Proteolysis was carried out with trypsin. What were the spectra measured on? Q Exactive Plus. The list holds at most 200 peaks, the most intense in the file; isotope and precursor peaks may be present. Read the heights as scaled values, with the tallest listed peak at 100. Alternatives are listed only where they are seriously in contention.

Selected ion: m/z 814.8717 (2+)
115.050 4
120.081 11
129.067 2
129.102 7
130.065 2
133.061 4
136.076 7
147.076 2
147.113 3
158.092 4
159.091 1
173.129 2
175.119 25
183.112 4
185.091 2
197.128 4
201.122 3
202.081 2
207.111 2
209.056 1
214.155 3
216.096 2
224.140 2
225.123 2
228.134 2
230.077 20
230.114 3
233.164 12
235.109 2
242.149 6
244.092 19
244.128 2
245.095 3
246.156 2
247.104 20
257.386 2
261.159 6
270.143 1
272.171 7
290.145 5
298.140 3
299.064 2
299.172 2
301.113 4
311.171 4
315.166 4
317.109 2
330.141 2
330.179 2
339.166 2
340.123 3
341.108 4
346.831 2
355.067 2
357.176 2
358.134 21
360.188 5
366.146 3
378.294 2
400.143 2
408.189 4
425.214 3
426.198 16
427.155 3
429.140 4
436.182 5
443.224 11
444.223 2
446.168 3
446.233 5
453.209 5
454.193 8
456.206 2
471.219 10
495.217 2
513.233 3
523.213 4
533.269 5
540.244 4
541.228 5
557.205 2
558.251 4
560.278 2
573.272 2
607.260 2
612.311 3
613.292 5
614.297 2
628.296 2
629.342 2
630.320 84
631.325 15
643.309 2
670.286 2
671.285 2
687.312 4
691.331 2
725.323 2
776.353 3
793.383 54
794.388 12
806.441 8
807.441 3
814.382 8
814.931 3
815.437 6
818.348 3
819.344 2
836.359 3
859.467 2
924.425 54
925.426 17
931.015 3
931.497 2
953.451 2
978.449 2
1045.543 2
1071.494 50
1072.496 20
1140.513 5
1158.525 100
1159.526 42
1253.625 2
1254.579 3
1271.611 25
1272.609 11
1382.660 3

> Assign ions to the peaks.
* 115.050 = b2
* 120.081 = immonium F
* 136.076 = immonium Y
* 158.092 = y1-NH3
* 173.129 = int(LS-CO)
* 175.119 = y1
* 183.112 = int(LS-H2O)
* 185.091 = int(PS)
* 201.122 = int(LS)
* 202.081 = a3
* 207.111 = int(SF-CO)
* 214.155 = int(QL-CO)
* 216.096 = int(DQ-CO)
* 230.077 = b3
* 235.109 = int(SF)
* 242.149 = int(QL)
* 244.092 = int(DQ)
* 244.128 = int(SGV)
* 245.095 = int(DQ) iso1
* 290.145 = y2
* 301.113 = int(GDQ)
* 330.141 = a4
* 340.123 = b4-H2O
* 341.108 = b4-NH3
* 357.176 = int(DQL)
* 358.134 = b4
* 366.146 = int(SFM)
* 443.224 = a5
* 446.233 = y4
* 453.209 = b5-H2O
* 454.193 = b5-NH3
* 456.206 = int(PSGVD)
* 471.219 = b5
* 533.269 = y5
* 540.244 = b6-H2O
* 541.228 = b6-NH3
* 558.251 = b6
* 612.311 = y6-H2O
* 613.292 = y6-NH3
* 614.297 = y6-NH3 iso1
* 630.320 = y6
* 631.325 = y6 iso1
* 687.312 = b7-H2O
* 691.331 = y12-H2O++
* 776.353 = y7-NH3
* 793.383 = y7
* 794.388 = y7 iso1
* 818.348 = b8-H2O
* 819.344 = b8-H2O iso1
* 836.359 = b8
* 924.425 = y8
* 925.426 = y8 iso1
* 1071.494 = y9
* 1072.496 = y9 iso1
* 1140.513 = y10-H2O
* 1158.525 = y10
* 1159.526 = y10 iso1
* 1254.579 = y11-NH3
* 1271.611 = y11
* 1272.609 = y11 iso1

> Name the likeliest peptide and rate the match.
GGDQLSFMYPSGVDR - 99%

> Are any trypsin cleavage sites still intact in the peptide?
The peptide contains none.

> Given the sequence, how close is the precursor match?
m/z calculated: 814.8723. Resulting error: -0.7 ppm.

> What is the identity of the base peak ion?
The peak at m/z 1158.525 is assigned to y10, which represents the last 10 residues (SFMYPSGVDR), charge 1+.

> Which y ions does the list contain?
y1, y2, y4, y5, y6, y7, y8, y9, y10 and y11.